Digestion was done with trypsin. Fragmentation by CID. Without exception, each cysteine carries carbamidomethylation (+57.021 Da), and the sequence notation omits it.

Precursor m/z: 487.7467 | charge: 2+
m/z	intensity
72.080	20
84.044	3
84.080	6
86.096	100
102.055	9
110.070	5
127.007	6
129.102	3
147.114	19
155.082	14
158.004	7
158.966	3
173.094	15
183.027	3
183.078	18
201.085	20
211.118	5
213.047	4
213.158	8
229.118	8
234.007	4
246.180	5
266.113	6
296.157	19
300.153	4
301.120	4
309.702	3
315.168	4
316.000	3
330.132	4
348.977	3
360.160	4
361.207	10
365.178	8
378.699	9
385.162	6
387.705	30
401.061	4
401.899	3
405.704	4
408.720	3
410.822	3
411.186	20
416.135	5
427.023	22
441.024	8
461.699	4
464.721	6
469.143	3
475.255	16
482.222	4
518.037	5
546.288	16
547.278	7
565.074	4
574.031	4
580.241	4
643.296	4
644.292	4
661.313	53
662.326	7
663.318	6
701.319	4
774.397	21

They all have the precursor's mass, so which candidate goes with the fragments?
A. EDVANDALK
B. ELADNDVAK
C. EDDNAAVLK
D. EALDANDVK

Option D.

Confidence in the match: 0.90
Assigned peaks: imm(V) (72.080), imm(E-H2O) (84.044), imm(K-NH3) (84.080), imm(L/I) (86.096), a1+ (102.055), y1-H2O+ (129.102), y1+ (147.114), a2+ (173.094), b2-H2O+ (183.078), b2+ (201.085), internal LD (229.118), y2+ (246.180), b3-H2O+ (296.157), internal ALD (300.153), y3+ (361.207), y7-H2O++ (378.699), y7++ (387.705), b4-H2O+ (411.186), y4+ (475.255), b5-H2O+ (482.222), y5+ (546.288), y6-H2O+ (643.296), y6-NH3+ (644.292), y6+ (661.313), y7+ (774.397)